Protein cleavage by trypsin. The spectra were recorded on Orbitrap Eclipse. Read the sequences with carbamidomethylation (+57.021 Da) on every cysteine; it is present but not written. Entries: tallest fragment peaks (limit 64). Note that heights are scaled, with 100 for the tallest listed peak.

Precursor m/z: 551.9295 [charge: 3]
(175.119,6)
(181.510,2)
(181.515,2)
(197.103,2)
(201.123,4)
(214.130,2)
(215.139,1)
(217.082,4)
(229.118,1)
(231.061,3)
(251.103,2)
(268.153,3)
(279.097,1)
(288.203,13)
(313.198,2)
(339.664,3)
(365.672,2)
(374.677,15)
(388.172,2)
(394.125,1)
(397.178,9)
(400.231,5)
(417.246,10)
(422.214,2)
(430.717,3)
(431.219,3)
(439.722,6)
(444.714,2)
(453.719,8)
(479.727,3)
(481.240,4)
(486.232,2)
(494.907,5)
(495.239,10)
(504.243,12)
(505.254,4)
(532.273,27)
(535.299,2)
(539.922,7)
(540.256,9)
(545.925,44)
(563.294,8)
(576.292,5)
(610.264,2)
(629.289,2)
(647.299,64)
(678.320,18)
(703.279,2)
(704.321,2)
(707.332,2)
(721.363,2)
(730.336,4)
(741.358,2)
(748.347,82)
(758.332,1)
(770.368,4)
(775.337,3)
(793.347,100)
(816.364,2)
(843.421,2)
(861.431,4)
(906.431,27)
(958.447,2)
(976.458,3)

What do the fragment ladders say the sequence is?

The precursor at m/z 551.9295, charge 3+, has a neutral mass of 1652.767 Da.

Take water plus a proton (19.018) as the start and read the y series from the C-terminus:
y1 175.119: +156.101 = R
y2 288.203: +113.084 = L/I
y3 417.246: +129.043 = E
y4 532.273: +115.027 = D
y5 647.299: +115.026 = D
y6 748.347: +101.048 = T
y7 861.431: +113.084 = L/I
y8 976.458: +115.027 = D
Delta mass, final y ion to intact peptide (MH+): 677.32 = residues left unassigned

b ladder, read from the N-terminal end, beginning with a proton (1.007):
b2 214.130: +213.123 = a gap that may be G + R, or N + V (this step gives no order)
b3 313.198: +99.068 = V
b4 400.231: +87.033 = S
b5 563.294: +163.063 = Y
b6 678.320: +115.026 = D
b7 793.347: +115.027 = D
b8 906.431: +113.084 = L/I

Combined: [213.123]VSYDDLTDDELR. These steps give only the mass of each gap. L is written for L/I.

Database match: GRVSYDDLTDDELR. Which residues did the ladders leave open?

- GR: calculated 213.123, observed 213.123
Total: 1652.764 Da calculated, 1652.767 Da from the precursor.

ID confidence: 0.99
Labelled peaks: 175.119 [y1 +R] | 288.203 [y2 +L] | 417.246 [y3 +E] | 532.273 [y4 +D] | 647.299 [y5 +D] | 748.347 [y6 +T] | 374.677 [y6^2] | 861.431 [y7 +L] | 431.219 [y7^2] | 976.458 [y8 +D] | 214.130 [b2 +GR] | 313.198 [b3 +V] | 400.231 [b4 +S] | 563.294 [b5 +Y] | 678.320 [b6 +D] | 339.664 [b6^2] | 793.347 [b7 +D] | 397.178 [b7^2] | 906.431 [b8 +L] | 453.719 [b8^2] | 504.243 [b9^2 +T] | 629.289 [y5-H2O] | 730.336 [y6-H2O] | 365.672 [y6-H2O^2] | 843.421 [y7-H2O] | 422.214 [y7-H2O^2] | 958.447 [y8-H2O] | 479.727 [y8-H2O^2] | 197.103 [b2-NH3] | 775.337 [b7-H2O] | 388.172 [b7-H2O^2] | 444.714 [b8-H2O^2] | 495.239 [b9-H2O^2] | 610.264 [b11-H2O^2] | 535.299 [a5] | 545.925 [precursor-H2O^3] | 201.123 [internal DL-CO] | 215.139 [internal LT] | 217.082 [internal TD] | 229.118 [internal DL] | 231.061 [internal DD] | 251.103 [internal SY] | 279.097 [internal YD] | 394.125 [internal YDD]